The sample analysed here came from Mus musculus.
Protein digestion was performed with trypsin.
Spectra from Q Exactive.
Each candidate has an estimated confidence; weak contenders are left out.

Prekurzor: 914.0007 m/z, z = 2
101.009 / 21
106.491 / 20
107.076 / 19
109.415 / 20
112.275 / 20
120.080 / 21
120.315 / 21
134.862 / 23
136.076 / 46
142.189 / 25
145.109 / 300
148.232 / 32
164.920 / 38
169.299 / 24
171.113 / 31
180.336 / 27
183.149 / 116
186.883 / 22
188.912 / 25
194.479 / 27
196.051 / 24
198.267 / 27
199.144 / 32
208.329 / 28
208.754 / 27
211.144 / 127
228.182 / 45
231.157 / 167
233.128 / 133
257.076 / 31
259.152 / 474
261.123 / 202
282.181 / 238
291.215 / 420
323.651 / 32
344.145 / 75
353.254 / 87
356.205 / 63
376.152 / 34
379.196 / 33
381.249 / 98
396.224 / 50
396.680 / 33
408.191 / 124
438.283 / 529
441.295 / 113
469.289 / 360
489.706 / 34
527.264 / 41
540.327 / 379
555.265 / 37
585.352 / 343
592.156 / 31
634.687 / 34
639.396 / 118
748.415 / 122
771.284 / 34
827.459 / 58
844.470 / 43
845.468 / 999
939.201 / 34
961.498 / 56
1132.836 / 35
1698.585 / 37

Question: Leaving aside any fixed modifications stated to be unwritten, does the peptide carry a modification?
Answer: Yes, this peptide has an iTRAQ 4-plex tag on the N-terminus and an iTRAQ 4-plex tag on K13.

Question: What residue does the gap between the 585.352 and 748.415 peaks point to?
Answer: The gap is 163.063, which matches tyrosine (Y), residue mass 163.063.

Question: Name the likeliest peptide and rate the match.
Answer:
- [+144.1021]-NPLAVVEDPYFFK[+144.1021] (99%)

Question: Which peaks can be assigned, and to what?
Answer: y1 291.22 | y2 438.28 | y3 585.35 | y4 748.42 | y5 845.47 | b1 259.15 | b2 356.21 | b3 469.29 | b4 540.33 | b5 639.40 | a1 231.16 | a3 441.30 | int. AV 171.11 | int. PL-CO 183.15 | int. VV 199.14 | int. PL 211.14 | int. PY-CO 233.13 | int. PY 261.12 | int. PLA 282.18 | int. VED 344.15 | int. DPY 376.15 | int. PLAV 381.25 | int. PYF 408.19 | Imm-F 120.08 | Imm-Y 136.08 | intact tag 145.11

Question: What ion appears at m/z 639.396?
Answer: mz=639.396; ion=b5; description=the first 5 residues (NPLAV), charge 1+

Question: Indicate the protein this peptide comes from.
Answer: Leucine rich repeat containing 37 (Lrrc37, A2A9H6), residues 2859 to 2871.

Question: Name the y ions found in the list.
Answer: y1, y2, y3, y4 and y5.

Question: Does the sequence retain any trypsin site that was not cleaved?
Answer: None were missed.